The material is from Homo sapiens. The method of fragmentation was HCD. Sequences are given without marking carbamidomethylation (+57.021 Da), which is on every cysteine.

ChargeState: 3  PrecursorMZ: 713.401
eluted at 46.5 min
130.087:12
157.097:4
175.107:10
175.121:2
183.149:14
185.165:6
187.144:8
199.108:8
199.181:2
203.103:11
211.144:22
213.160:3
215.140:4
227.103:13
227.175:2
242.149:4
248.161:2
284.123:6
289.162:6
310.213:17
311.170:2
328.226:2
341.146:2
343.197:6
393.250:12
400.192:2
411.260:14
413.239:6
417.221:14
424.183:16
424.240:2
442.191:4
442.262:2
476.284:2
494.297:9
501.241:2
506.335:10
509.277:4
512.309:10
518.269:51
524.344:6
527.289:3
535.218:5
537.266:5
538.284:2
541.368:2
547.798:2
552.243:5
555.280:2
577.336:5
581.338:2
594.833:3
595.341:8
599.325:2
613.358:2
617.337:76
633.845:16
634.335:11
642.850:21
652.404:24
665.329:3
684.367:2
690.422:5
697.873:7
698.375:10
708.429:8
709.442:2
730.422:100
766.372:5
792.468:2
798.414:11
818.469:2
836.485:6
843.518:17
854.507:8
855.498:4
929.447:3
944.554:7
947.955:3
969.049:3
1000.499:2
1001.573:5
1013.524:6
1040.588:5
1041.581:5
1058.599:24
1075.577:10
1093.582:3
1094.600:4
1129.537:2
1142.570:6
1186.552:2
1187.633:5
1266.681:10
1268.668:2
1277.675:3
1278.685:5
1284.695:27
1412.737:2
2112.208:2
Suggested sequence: TTPLVTIQPEGGTIIVTQNR, probability 99%
Modified residues: none | Chemical formula: C93H160N26O31 | Theoretical neutral mass: 2137.1743 Da | Share of listed intensity explained: 76%
Peak labels: a2 175.107, y1 175.121, internal PL-CO 183.149, internal LV-CO 185.165, internal TI-CO 187.144, internal TP 199.108, internal II-CO 199.181, b2 203.103, internal PL 211.144, internal LV 213.160, internal TI 215.140, internal PE 227.103, internal II 227.175, internal IQ 242.149, internal PEG 284.123, y2 289.162, internal PLV 310.213, internal TII 328.226, internal PEGG 341.146, internal TIQ 343.197, y3-NH3 400.192, internal TPLV 411.260, b4 413.239, y3 417.221, internal PEGGT 442.191, b5-H2O 494.297, y4-NH3 501.241, b5 512.309, y4 518.269, internal PLVTI 524.344, internal PEGGTI 555.280, b6-H2O 595.341, y5-H2O 599.325, b6 613.358, y5 617.337, y12-H2O++ 633.845, y12-NH3++ 634.335, y12++ 642.850, internal PLVTIQ 652.404, y13-H2O++ 697.873, y13-NH3++ 698.375, b7-H2O 708.429, y6 730.422, b8-H2O 836.485, b8 854.507, y8 944.554, y9 1001.573, y10-H2O 1040.588, y10-NH3 1041.581, y10 1058.599, y11 1187.633, y12-H2O 1266.681, b13-H2O 1277.675, y12 1284.695, y13 1412.737